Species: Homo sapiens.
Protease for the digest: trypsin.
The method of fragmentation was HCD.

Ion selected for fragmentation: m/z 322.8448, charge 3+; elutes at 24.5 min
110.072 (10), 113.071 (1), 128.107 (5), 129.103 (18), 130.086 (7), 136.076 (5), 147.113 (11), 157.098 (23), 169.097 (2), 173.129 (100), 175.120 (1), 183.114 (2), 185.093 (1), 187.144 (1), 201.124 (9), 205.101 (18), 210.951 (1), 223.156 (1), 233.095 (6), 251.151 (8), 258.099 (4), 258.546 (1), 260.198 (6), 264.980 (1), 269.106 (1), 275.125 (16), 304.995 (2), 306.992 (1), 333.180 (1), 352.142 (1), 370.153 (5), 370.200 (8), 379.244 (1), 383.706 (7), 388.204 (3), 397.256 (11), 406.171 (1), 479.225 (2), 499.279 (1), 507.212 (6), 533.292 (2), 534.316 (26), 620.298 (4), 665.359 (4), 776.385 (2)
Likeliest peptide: SLTMHHLK
How sure: 99%
Calculated mass: 965.5117 Da
Share of listed intensity explained: 79%
Neutral mass: 965.513 Da
Fragment matches: 110.07 imm. H | 129.10 y(1)-H2O | 130.09 y(1)-NH3 | 147.11 y(1) | 173.13 a(2) | 183.11 b(2)-H2O | 201.12 b(2) | 205.10 internal TM-CO | 223.16 internal HL-CO | 233.10 internal TM | 251.15 internal HL | 260.20 y(2) | 269.11 internal MH | 275.13 internal HH | 333.18 y(5)^2 | 352.14 internal TMH-H2O | 370.15 internal TMH | 379.24 y(3)-H2O | 383.71 y(6)^2 | 397.26 y(3) | 507.21 internal TMHH | 534.32 y(4) | 665.36 y(5)